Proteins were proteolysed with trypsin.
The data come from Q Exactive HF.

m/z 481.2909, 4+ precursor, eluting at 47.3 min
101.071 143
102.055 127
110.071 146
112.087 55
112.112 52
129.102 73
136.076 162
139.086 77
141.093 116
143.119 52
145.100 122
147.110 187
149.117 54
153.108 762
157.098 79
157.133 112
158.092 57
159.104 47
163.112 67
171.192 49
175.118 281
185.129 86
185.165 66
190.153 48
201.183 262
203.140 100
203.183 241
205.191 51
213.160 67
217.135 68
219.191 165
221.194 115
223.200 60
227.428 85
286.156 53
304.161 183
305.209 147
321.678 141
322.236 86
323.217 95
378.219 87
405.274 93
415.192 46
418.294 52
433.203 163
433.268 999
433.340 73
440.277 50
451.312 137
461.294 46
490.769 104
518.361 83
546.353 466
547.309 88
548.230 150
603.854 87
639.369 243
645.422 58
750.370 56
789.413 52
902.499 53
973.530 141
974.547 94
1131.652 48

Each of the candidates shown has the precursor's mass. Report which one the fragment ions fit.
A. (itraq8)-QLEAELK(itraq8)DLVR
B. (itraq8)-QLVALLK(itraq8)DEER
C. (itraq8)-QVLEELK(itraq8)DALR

Candidate B, (itraq8)-QLVALLK(itraq8)DEER. Matching b and y ions: 3 for A, 11 for B and 4 for C.

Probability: 0.99
Fragment assignments: y(1) (175.118), y(2) (304.161), y(3) (433.203), y(4) (548.230), y(5) 2+ (490.769), y(6) 2+ (547.309), y(7) 2+ (603.854), y(8) 2+ (639.369), b(1) (433.268), b(2) (546.353), b(3) (645.422), y(1)-NH3 (158.092), y(3)-H2O (415.192), a(1) (405.274), a(2) (518.361), Q immonium (101.071), E immonium (102.055), R-NH3 immonium (112.087)